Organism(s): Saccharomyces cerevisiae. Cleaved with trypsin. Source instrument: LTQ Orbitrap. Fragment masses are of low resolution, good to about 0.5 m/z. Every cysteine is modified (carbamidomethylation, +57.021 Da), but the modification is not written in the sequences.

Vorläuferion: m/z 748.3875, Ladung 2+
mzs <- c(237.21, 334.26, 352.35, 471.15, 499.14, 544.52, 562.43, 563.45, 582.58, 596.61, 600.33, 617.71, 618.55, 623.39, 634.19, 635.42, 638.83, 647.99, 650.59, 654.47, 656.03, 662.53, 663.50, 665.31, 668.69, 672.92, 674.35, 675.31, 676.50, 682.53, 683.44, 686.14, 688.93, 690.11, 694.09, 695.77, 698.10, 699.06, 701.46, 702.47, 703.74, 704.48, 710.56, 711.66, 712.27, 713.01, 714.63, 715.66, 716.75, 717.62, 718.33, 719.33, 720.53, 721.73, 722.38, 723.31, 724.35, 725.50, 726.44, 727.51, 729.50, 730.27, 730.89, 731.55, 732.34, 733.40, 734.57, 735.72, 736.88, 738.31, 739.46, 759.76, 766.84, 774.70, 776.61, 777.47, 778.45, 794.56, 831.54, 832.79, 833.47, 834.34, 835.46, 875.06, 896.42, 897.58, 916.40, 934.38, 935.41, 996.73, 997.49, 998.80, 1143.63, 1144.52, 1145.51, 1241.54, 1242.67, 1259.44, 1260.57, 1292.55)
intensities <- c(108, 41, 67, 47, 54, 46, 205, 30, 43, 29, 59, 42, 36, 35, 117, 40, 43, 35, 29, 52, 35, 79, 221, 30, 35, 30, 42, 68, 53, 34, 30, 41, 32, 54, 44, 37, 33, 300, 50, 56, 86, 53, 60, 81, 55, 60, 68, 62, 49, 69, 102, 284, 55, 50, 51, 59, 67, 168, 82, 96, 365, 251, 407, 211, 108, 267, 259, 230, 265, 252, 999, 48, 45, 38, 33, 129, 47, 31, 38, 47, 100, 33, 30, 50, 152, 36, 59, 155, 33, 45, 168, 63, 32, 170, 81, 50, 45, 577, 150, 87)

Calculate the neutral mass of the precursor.
It comes to 1494.760 Da, via (m/z − 1.00728) × 2.

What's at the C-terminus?
K (lysine).

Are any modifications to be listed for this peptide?
Yes, a heavy SILAC label on K13.

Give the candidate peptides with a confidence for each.
* VHDFTLNTPNFGK(+6), 99%

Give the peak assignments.
896.42	y8
997.49	y9
1144.52	y10
1259.44	y11
699.06	y12++
237.21	b2
499.14	b4
600.33	b5
1241.54	y11-H2O
739.46	prec-H2O++
897.58	y8 13C
1145.51	y10 13C
1242.67	y11-H2O 13C
1260.57	y11 13C

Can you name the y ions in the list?
y8, y9, y10, y11 and y12.

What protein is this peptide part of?
Small ribosomal subunit protein mS46 (RSM28, Q03430), residues 251 to 263.

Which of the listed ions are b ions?
b2, b4 and b5.

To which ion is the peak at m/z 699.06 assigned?
For m/z 699.06, the assignment is y12++: the last 12 residues (HDFTLNTPNFGK), charge 2+.